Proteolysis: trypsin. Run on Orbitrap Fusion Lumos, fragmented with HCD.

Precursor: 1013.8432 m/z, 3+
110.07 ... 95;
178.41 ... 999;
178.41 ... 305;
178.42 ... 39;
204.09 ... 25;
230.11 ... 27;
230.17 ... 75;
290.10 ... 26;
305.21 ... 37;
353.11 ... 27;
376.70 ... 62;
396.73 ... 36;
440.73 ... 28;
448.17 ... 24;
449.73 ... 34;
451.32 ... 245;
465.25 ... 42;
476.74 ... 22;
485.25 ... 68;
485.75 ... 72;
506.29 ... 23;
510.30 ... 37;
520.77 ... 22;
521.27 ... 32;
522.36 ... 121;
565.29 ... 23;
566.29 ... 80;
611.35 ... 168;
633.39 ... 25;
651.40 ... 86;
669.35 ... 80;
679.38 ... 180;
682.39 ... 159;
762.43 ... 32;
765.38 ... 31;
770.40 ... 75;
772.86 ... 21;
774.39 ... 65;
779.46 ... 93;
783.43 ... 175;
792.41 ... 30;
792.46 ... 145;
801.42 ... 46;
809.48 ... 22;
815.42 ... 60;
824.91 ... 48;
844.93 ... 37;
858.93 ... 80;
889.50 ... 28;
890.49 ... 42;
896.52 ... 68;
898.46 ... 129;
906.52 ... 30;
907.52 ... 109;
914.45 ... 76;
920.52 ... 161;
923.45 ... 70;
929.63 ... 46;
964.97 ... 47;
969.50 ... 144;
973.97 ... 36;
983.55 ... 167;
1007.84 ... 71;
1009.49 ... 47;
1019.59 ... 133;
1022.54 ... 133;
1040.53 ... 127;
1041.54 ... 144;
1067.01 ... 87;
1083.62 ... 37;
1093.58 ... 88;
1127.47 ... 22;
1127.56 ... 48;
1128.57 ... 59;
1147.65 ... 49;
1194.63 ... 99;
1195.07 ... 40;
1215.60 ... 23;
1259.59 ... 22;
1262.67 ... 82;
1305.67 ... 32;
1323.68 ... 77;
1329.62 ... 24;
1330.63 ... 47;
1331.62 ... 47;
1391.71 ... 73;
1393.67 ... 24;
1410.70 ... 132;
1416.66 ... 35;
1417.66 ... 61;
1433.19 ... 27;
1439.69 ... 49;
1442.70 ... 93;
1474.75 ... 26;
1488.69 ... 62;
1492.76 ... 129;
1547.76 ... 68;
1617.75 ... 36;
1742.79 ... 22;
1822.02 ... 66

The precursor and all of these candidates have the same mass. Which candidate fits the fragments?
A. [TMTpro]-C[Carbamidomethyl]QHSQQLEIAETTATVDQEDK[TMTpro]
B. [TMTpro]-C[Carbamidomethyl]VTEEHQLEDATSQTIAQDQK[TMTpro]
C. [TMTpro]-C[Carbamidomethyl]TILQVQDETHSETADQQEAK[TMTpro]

[TMTpro]-C[Carbamidomethyl]TILQVQDETHSETADQQEAK[TMTpro] (C).

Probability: 0.99
Peak assignments: 110.07 [Imm-H], 305.21 [cleaved tag], 451.32 [y1+], 465.25 [b1+], 522.36 [y2+], 566.29 [b2+], 633.39 [y3-H2O+], 651.40 [y3+], 679.38 [b3+], 762.43 [y4-NH3+], 765.38 [y11-H2O++], 774.39 [y11++], 779.46 [y4+], 792.46 [b4+], 815.42 [b11++], 824.91 [y12++], 858.93 [b12++], 889.50 [y5-H2O+], 890.49 [y5-NH3+], 907.52 [y5+], 914.45 [b13-H2O++], 920.52 [b5+], 923.45 [b13++], 964.97 [b14-H2O++], 973.97 [b14++], 1007.84 [prec-H2O+++], 1009.49 [b15++], 1019.59 [b6+], 1022.54 [y6+], 1067.01 [b16++], 1093.58 [y7+], 1147.65 [b7+], 1194.63 [y8+], 1195.07 [b18++], 1259.59 [b19++], 1262.67 [b8+], 1305.67 [y9-H2O+], 1323.68 [y9+], 1391.71 [b9+], 1393.67 [y10-NH3+], 1410.70 [y10+], 1474.75 [b10-H2O+], 1492.76 [b10+], 1547.76 [y11+]